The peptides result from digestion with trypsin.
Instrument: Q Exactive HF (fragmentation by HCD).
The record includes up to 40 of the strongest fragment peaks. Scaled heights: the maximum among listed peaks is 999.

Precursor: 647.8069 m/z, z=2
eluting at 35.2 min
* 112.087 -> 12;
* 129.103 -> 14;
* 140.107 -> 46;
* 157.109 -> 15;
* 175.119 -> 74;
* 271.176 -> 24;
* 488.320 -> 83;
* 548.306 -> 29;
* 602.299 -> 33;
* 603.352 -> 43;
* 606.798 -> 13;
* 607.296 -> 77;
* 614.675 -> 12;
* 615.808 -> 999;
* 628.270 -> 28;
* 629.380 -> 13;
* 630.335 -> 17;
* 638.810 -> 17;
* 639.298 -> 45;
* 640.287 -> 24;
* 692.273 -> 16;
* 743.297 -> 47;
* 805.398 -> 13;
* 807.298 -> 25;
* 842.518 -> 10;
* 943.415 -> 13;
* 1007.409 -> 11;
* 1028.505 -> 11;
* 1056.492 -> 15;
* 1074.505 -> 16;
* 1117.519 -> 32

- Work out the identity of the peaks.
  615.808 -> parent-CH4SO++ | 488.320 -> y4 | 175.119 -> y1 | 743.297 -> b7-CH4SO | 639.298 -> parent-NH3++ | 603.352 -> y5 | 628.270 -> b6-CH4SO | 807.298 -> b7 | 271.176 -> y2-NH3 | 638.810 -> parent-H2O++ | 1074.505 -> y10-CH4SO | 692.273 -> b6 | 1056.492 -> b10-CH4SO | 157.109 -> y1-H2O | 943.415 -> b9-CH4SO | 805.398 -> y7 | 112.087 -> R-NH3 immonium | 1007.409 -> b9

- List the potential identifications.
  RM[Oxidation]GESDDSILR (secure, 99%)

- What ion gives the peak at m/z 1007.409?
  The peak at m/z 1007.409 comes from b9, that is, the first 9 residues (RMGESDDSI), charge 1+.

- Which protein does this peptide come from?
  Small ribosomal subunit protein eS21 (RPS21, P63220), residues 61 to 71.

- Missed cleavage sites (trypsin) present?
  After R1; 1 in total.

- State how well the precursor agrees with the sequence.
  The calculated m/z comes out at 647.8064, for an error of +0.7 ppm.